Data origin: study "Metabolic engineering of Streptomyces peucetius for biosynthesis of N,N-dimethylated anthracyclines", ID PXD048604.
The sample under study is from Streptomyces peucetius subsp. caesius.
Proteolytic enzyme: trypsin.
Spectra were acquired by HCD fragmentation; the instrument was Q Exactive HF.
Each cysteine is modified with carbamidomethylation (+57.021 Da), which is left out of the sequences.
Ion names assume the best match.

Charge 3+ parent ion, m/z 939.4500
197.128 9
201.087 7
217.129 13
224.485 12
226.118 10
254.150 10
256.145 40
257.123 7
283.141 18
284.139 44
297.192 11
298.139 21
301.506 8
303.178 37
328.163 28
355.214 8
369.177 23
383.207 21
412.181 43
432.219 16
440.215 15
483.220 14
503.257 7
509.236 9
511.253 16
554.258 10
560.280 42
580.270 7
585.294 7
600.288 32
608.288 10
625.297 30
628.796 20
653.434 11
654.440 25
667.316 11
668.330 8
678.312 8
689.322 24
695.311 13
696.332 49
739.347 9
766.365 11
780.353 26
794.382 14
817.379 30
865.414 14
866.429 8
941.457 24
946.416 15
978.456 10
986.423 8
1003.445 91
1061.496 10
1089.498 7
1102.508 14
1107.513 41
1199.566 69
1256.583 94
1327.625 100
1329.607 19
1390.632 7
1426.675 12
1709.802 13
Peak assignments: 197.128 is int PV, 201.087 is int AE, 226.118 is int QP, 254.150 is int GPV, 256.145 is int PW-CO, 257.123 is int AGQ, 283.141 is int GQP, 284.139 is int PW, 298.139 is int PAE, 303.178 is y2, 328.163 is b4, 369.177 is int PAEA, 383.207 is int PWV, 412.181 is int PGQE, 432.219 is y3, 503.257 is y4, 509.236 is int PGQEP, 511.253 is int PVGEQ, 560.280 is y5, 600.288 is y11^2, 625.297 is b7, 628.796 is y12^2, 678.312 is b8-H2O, 689.322 is y6, 695.311 is int PGQEPW, 696.332 is b8, 817.379 is y7, 946.416 is y8, 978.456 is b11, 986.423 is y9-NH3, 1003.445 is y9, 1089.498 is b12-H2O, 1102.508 is y10, 1107.513 is b12, 1199.566 is y11, 1256.583 is y12, 1327.625 is y13, 1390.632 is b14, 1426.675 is y14, 1709.802 is y16
Call: AAGQPAEAPGQEPWVAGPVGEQEGAEQR - 0.99
Mods: none; Chemical formula: C120H182N36O43; Calculated mass: 2815.3161 Da; Precursor mass error: +4.3 ppm; Intensity explained: 78%; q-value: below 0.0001; Observed mass: 2815.328 Da